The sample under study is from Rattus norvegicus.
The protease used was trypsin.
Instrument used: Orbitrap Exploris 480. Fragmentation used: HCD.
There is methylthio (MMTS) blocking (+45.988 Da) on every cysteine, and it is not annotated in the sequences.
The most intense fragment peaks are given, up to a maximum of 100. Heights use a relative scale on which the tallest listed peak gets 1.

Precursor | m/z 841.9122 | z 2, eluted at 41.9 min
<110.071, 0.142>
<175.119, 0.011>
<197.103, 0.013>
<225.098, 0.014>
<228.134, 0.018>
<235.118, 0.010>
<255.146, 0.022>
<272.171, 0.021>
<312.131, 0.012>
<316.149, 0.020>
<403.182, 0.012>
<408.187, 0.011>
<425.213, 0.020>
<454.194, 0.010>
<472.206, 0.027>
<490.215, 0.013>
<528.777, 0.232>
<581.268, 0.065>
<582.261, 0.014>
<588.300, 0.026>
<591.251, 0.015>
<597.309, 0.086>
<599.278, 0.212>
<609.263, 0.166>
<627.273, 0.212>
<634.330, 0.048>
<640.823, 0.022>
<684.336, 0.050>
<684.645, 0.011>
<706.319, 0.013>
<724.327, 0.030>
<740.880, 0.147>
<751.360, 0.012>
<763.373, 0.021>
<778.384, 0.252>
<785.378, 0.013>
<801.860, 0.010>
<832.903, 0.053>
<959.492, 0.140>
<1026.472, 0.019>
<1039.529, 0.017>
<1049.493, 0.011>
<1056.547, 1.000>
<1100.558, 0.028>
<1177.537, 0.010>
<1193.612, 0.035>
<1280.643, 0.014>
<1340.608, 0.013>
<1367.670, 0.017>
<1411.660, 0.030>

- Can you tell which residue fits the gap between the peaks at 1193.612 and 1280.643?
  Subtraction gives 87.031, which matches the residue mass of serine (S) (87.032).

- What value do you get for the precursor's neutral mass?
  Neutral mass = 2 × (m/z − 1.00728) = 1681.810 Da.

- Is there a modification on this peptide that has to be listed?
  No reportable modification.

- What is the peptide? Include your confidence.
  SDISSHPPVEGAYAPR, 99%

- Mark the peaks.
  175.119 y1, 272.171 y2, 634.330 y6, 763.373 y7, 959.492 y9, 1056.547 y10, 528.777 y10^2, 1193.612 y11, 597.309 y11^2, 1280.643 y12, 640.823 y12^2, 1367.670 y13, 684.336 y13^2, 740.880 y14^2, 316.149 b3, 403.182 b4, 490.215 b5, 627.273 b6, 724.327 b7, 1049.493 b10, 1177.537 b12, 1340.608 b13, 1411.660 b14, 706.319 b14^2, 255.146 y2-NH3, 1039.529 y10-NH3, 588.300 y11-H2O^2, 472.206 b5-H2O, 609.263 b6-H2O, 599.278 a6, 832.903 p-H2O^2, 197.103 SH-CO internal, 225.098 SH internal, 235.118 HP internal, 312.131 SSH internal, 425.213 ISSH internal, 110.071 imm H

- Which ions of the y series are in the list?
  y1, y2, y6, y7, y9, y10, y11, y12, y13 and y14.

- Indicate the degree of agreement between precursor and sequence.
  The m/z should be 841.9103 in theory, so the error is +2.3 ppm.